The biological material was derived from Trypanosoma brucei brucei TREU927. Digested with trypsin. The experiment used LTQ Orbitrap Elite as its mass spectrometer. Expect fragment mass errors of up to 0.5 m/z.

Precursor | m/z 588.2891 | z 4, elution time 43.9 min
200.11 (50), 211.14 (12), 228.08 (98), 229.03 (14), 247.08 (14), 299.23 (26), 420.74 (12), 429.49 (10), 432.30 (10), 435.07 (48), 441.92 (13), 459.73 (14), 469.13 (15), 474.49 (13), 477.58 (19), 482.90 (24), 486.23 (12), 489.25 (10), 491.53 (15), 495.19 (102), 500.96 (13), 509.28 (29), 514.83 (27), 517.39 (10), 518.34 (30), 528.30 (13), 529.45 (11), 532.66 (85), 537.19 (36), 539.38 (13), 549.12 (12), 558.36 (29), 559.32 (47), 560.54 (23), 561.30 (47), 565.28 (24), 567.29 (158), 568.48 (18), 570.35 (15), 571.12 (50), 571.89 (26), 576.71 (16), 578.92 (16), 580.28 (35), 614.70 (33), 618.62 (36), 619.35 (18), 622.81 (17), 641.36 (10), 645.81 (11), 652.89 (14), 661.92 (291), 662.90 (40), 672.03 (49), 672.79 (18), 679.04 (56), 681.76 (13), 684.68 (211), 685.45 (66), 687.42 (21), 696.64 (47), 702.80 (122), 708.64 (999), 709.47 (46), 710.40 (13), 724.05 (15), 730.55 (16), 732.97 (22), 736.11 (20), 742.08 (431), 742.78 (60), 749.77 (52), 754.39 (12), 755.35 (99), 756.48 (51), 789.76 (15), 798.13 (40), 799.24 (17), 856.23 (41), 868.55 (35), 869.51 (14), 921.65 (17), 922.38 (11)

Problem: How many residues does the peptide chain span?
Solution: It contains 21 residues.

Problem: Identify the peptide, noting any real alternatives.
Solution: NIAPIMDIC[Carbamidomethyl]STVPHASDHLMK
Chance of being right: 99%
Close rivals: none

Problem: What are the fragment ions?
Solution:
a2	200.11
b2	228.08
b3	299.23
y13 3+	495.19
b5	509.28
y14 3+	532.66
b10 2+	558.36
y12 2+	661.92
y18 3+	684.68
y19 3+	708.64
y13 2+	742.08
b7	755.35
b7 13C	756.48
b8	868.55
b8 13C	869.51

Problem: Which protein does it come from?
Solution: RNA-editing substrate-binding complex 8 protein HEAT repeats domain-containing protein (Tb10.6k15.0150, Q389W4), residues 338 to 358.

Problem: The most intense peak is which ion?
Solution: m/z 708.64 is labelled y19 3+, which refers to the last 19 residues (APIMDICSTVPHASDHLMK), charge 3+.

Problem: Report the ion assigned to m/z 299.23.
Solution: Ion b3 is the peak at m/z 299.23: the first 3 residues (NIA), charge 1+.

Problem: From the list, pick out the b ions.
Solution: b2, b3, b5, b7, b8 and b10.